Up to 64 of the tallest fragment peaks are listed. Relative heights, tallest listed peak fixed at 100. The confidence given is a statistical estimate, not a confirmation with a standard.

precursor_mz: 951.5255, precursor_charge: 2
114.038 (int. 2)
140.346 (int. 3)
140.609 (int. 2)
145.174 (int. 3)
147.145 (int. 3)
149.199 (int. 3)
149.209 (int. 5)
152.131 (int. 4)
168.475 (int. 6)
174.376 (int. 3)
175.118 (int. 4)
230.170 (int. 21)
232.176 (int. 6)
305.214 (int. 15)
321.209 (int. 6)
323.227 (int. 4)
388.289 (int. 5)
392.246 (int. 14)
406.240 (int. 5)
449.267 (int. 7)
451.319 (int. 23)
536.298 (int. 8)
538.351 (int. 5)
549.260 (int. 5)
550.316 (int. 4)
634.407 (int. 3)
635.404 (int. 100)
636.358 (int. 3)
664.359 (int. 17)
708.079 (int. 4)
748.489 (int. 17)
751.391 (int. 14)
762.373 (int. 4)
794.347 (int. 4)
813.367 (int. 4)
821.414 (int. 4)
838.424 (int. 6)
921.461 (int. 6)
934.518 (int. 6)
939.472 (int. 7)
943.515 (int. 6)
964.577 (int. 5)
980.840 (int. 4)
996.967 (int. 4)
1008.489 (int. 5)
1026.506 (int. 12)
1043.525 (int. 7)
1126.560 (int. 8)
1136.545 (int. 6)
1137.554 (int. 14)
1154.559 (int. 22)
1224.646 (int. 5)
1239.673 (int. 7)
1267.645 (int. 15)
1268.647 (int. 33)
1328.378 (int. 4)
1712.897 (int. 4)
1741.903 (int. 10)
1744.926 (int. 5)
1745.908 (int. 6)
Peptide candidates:
* (+304.21)-SGSQSSTSQLPSK(+304.21), 99%
Modified residues: a TMTpro tag on the N-terminus and a TMTpro tag on K13
Formula: C67[13C]14H138N18[15N]4O29
Precursor mass error: +0.7 ppm
Matched intensity: 56%
Bond coverage: 12 of 12
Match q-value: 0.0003
Taxon: Mus musculus
Order taken from the database: none
Assignments:
451.319,y1 +K(+304.21)
538.351,y2 +S
635.404,y3 +P
748.489,y4 +L
392.246,b1 +(+304.21)-S
449.267,b2 +G
536.298,b3 +S
664.359,b4 +Q
751.391,b5 +S
838.424,b6 +S
939.472,b7 +T
1026.506,b8 +S
1154.559,b9 +Q
1267.645,b10 +L
921.461,b7-H2O
1008.489,b8-H2O
1136.545,b9-H2O
1126.560,a9
305.214,intact tag

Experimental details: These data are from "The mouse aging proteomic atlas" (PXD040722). The sample is from Mus musculus. Conditions of this sample: strain: C57BL/6J; genotype: wild type; mixed in run: ages 6, 15, 24 and 30 months. Proteins were digested with trypsin. Spectrometer: Orbitrap Fusion Lumos.